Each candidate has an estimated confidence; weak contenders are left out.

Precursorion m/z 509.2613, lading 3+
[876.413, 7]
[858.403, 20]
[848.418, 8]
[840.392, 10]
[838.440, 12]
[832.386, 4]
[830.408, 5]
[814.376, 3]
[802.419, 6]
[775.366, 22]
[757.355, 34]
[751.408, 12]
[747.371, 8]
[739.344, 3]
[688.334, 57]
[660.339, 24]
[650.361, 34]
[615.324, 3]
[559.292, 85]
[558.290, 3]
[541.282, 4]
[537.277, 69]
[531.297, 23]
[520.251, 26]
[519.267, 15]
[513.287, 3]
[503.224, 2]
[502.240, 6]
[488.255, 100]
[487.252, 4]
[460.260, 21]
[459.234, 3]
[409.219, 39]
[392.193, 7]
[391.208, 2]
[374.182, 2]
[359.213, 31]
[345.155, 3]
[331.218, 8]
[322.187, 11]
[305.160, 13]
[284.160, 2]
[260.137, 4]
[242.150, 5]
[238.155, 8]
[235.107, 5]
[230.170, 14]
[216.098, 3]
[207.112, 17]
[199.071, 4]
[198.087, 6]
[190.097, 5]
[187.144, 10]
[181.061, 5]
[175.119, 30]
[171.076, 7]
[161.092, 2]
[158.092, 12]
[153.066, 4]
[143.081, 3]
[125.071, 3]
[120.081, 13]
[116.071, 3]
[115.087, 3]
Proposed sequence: (+229.16)-EEAESTLQSFR
Confidence in the match: 0.99
Formula: C62[13C]4H105N16[15N]O24
Calculated mass: 1524.7623 Da
Mass error: -0.1 ppm
Precursor neutral mass: 1524.762 Da
Stretches of unproven order: none
Annotated peaks: b2 = 488.255, b3 = 559.292, y4 = 537.277, b4 = 688.334, y3 = 409.219, b5-H2O = 757.355, y5 = 650.361, b1 = 359.213, y1 = 175.119, y4-NH3 = 520.251, a4 = 660.339, a3 = 531.297, b5 = 775.366, a2 = 460.260, b6-H2O = 858.403, int(SF-CO) = 207.112, y4-H2O = 519.267, whole tag = 230.170, y2-NH3 = 305.160, imm. F = 120.081, y7 = 838.440, y1-NH3 = 158.092, y6 = 751.408, y2 = 322.187, a1 = 331.218, a5 = 747.371, a6 = 848.418, b6 = 876.413, y3-NH3 = 392.193, int(QS-H2O) = 198.087, int(SF) = 235.107, int(LQ) = 242.150, b3-H2O = 541.282, y4-H2O++ = 260.137, int(QS) = 216.098, y3-H2O = 391.208

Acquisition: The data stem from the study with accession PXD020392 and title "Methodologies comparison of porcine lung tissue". Origin (species): Sus scrofa domesticus. Experimental condition: material: lung tissue; tmt mix: control and hydrogen sulfide inhalation lung samples; fraction: fraction 4. The protein sample was treated with trypsin for digestion. The instrument was Orbitrap Fusion Lumos, and the fragmentation method was HCD.